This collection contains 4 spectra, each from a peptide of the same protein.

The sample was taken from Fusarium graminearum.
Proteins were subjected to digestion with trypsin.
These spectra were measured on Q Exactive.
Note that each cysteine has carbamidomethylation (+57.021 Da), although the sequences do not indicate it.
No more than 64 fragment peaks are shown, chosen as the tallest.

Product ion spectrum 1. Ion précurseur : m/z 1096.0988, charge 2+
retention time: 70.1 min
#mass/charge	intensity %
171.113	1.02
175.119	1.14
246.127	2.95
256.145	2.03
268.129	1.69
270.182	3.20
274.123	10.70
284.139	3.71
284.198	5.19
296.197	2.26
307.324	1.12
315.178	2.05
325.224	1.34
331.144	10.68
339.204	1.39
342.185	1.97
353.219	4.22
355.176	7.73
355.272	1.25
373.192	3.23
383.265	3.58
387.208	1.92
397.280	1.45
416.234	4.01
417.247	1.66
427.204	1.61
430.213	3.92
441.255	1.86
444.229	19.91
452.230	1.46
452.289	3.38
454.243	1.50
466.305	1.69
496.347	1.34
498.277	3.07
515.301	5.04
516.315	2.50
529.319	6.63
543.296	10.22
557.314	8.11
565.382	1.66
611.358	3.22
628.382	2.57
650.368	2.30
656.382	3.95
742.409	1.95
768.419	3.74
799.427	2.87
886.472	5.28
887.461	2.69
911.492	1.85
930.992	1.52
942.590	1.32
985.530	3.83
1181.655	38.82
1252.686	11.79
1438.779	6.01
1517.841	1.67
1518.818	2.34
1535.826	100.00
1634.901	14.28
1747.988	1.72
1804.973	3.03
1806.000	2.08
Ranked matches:
#1 LCLGIVPWAPVVSGPEVLER - 99%
Ions assigned: 1535.826 is y14+ | 1181.655 is y11+ | 444.229 is b4+ | 1634.901 is y15+ | 1252.686 is y12+ | 274.123 is b2+ | 331.144 is int CLG | 557.314 is b5+ | 355.176 is int PWA | 529.319 is a5+ | 1438.779 is y13+ | 886.472 is y8+ | 284.198 is int LGI | 416.234 is a4+ | 656.382 is b6+ | 985.530 is y9+ | 768.419 is y14++ | 284.139 is int PW | 383.265 is int LGIV | 270.182 is int GIV | 1804.973 is y17+ | 246.127 is a2+ | 799.427 is y7+ | 516.315 is y4+ | 1518.818 is y14-NH3+ | 650.368 is int PWAPVV | 296.197 is int PVV | 256.145 is int PW-CO | 742.409 is y6+ | 387.208 is b3+ | 1747.988 is y16+ | 1517.841 is y14-H2O+ | 417.247 is y3+ | 454.243 is int VPWA | 452.230 is int PWAP | 175.119 is y1+ | 171.113 is int LG

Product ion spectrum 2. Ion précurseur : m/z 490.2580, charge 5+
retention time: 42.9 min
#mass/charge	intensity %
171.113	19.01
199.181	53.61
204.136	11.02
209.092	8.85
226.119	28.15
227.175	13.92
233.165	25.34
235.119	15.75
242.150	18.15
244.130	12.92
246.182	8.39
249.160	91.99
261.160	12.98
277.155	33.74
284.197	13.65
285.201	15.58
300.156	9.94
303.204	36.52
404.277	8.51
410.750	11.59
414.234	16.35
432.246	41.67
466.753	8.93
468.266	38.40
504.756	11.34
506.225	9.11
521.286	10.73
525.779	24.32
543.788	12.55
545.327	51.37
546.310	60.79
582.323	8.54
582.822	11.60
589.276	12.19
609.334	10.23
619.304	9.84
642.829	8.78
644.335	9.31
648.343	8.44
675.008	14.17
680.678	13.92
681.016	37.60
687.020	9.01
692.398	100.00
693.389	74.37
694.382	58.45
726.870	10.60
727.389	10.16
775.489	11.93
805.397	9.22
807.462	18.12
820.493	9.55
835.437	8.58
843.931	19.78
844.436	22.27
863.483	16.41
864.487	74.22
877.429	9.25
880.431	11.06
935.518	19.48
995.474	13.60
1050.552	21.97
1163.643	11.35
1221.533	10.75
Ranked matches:
#1 YLLQDKPHGTMLDDKFIEGVK - 99%
Ions assigned: 692.398 is y6+ | 249.160 is a2+ | 199.181 is int LL-CO | 545.327 is y5+ | 432.246 is y4+ | 468.266 is y8++ | 303.204 is y3+ | 277.155 is b2+ | 233.165 is int FI-CO | 525.779 is y9++ | 844.436 is y15++ 13C | 1050.552 is y9+ | 843.931 is y15++ | 935.518 is y8+ | 242.150 is int LQ | 414.234 is y4-H2O+ | 235.119 is int PH | 227.175 is int LL | 261.160 is int FI | 244.130 is int DK | 582.822 is y10++ 13C | 410.750 is y7++ | 1163.643 is y10+ | 726.870 is y13++ | 300.156 is int IEG | 820.493 is y7+ | 805.397 is b14-H2O++ | 506.225 is int DDKF | 642.829 is b11++ | 582.323 is y10++ | 246.182 is y2+

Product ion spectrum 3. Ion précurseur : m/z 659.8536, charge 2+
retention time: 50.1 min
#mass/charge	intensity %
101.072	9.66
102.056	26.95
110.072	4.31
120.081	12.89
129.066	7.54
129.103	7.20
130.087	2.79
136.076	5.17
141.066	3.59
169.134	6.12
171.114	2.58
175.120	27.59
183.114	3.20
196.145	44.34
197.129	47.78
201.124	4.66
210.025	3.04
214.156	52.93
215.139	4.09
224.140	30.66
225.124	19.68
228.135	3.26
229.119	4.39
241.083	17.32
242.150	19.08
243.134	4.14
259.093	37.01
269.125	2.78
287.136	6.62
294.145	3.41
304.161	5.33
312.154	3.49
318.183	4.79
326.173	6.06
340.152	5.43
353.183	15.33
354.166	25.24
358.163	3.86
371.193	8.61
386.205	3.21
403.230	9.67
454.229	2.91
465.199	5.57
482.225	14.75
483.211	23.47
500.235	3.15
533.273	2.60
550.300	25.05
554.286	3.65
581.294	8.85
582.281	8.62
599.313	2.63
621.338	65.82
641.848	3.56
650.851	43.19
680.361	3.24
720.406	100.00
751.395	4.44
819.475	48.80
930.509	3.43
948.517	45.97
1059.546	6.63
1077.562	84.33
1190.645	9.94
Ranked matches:
#1 QLEEVVAFVER - 99%
Ions assigned: 720.406 is y6+ | 1077.562 is y9+ | 621.338 is y5+ | 214.156 is a2+ | 819.475 is y7+ | 948.517 is y8+ | 650.851 is prec-H2O++ | 259.093 is int EE | 224.140 is b2-H2O+ | 175.120 is y1+ | 102.056 is imm. E | 354.166 is b3-NH3+ | 550.300 is y4+ | 483.211 is b4-NH3+ | 225.124 is b2-NH3+ | 242.150 is b2+ | 241.083 is int EE-H2O | 353.183 is b3-H2O+ | 482.225 is b4-H2O+ | 120.081 is imm. F | 1190.645 is y10+ | 403.230 is y3+ | 101.072 is a1+ | 581.294 is b5-H2O+ | 582.281 is b5-NH3+ | 371.193 is b3+ | 1059.546 is y9-H2O+ | 287.136 is y2-NH3+ | 340.152 is int EEV-H2O | 304.161 is y2+ | 318.183 is int VAF | 201.124 is int EV-CO | 751.395 is b7-H2O+ | 229.119 is int EV | 243.134 is int LE | 215.139 is int LE-CO | 358.163 is int EEV | 930.509 is y8-H2O+ | 680.361 is b6-H2O+ | 386.205 is y3-NH3+ | 500.235 is b4+ | 533.273 is y4-NH3+ | 171.114 is int VA

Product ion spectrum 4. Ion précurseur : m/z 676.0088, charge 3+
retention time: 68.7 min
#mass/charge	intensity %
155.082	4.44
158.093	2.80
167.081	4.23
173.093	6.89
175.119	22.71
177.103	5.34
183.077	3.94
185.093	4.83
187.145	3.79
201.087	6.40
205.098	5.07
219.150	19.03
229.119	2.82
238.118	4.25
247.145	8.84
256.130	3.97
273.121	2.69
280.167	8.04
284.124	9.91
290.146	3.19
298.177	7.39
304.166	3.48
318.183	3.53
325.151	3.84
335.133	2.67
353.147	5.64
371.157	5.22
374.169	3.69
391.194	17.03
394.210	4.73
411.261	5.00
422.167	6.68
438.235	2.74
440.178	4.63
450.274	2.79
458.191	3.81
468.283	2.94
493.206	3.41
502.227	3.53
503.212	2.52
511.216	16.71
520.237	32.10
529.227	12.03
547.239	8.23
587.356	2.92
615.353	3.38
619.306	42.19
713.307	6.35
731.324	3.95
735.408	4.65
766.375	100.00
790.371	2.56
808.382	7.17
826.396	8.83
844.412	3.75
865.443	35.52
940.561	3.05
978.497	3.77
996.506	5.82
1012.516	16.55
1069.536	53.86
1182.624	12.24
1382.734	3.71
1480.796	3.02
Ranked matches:
#1 EATSSAPSLLGFVFVETDR - 99%
Ions assigned: 766.375 is y6+ | 1069.536 is y9+ | 619.306 is y5+ | 865.443 is y7+ | 520.237 is y4+ | 175.119 is y1+ | 219.150 is int FV-CO | 391.194 is y3+ | 1012.516 is y8+ | 1182.624 is y10+ | 529.227 is b6-H2O+ | 284.124 is b3-H2O+ | 247.145 is int FV | 826.396 is b9-H2O+ | 547.239 is b6+ | 280.167 is int PSL-H2O | 298.177 is int PSL | 173.093 is a2+ | 201.087 is b2+ | 713.307 is b8-H2O+ | 996.506 is b11-H2O+ | 177.103 is int GF-CO | 371.157 is b4-H2O+ | 205.098 is int GF | 411.261 is int PSLL | 185.093 is int PS | 394.210 is int FVF | 238.118 is int SAP-H2O | 167.081 is int PS-H2O | 256.130 is int SAP | 731.324 is b8+ | 183.077 is b2-H2O+ | 458.191 is b5-H2O+ | 844.412 is b9+ | 1382.734 is y12+ | 374.169 is y3-NH3+ | 318.183 is int LGF | 502.227 is y4-H2O+ | 304.166 is int GFV | 615.353 is int PSLLGF | 290.146 is y2+ | 468.283 is int PSLLG | 229.119 is int VE | 158.093 is y1-NH3+ | 273.121 is y2-NH3+ | 503.212 is y4-NH3+

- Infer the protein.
  Amidohydrolase-related domain-containing protein (FUG_LOCUS35168, A0A2H3FFR5, Gibberella zeae).

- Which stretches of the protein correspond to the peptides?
  EATSSAPSLLGFVFVETDR (46-64), LCLGIVPWAPVVSGPEVLER (109-128), YLLQDKPHGTMLDDKFIEGVK (149-169), QLEEVVAFVER (191-201).

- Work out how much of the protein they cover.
  They account for 71 of the protein's 346 residues (21%).